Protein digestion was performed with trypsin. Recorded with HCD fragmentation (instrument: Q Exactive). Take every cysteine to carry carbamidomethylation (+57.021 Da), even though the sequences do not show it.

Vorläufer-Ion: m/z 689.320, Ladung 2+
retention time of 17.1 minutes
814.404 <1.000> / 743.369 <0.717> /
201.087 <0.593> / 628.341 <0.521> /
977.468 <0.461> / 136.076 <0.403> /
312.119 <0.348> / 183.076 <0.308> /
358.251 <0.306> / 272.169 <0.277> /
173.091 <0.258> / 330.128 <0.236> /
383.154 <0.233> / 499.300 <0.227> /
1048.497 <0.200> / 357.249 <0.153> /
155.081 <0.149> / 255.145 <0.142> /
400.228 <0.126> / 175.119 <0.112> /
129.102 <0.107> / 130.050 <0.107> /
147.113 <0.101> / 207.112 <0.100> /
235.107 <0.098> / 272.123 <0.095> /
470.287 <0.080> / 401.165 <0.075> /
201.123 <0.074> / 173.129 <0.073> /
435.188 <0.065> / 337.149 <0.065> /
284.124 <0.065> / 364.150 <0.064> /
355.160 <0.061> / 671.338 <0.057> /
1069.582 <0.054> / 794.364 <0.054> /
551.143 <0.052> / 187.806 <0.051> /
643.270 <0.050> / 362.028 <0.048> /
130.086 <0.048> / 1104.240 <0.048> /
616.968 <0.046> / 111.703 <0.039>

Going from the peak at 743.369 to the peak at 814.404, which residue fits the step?
gap=71.035; residue=alanine (A); residue mass=71.037

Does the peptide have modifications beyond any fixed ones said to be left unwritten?
Yes: deamidation on N7.

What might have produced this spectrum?
1) EAEAYAN(+0.98)EVQPR	99%

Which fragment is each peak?
136.08 immonium Y
173.09 a2
175.12 y1
183.08 b2-H2O
201.09 b2
207.11 int. AY-CO
235.11 int. AY
255.15 y2-NH3
272.12 int. AEA
272.17 y2
312.12 b3-H2O
330.13 b3
364.15 int. EAY
383.15 b4-H2O
400.23 y3
401.17 b4
435.19 int. AEAY
499.30 y4
628.34 y5
743.37 y6
814.40 y7
977.47 y8
1048.50 y9

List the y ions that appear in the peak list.
y1, y2, y3, y4, y5, y6, y7, y8 and y9.

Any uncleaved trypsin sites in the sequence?
The peptide contains none.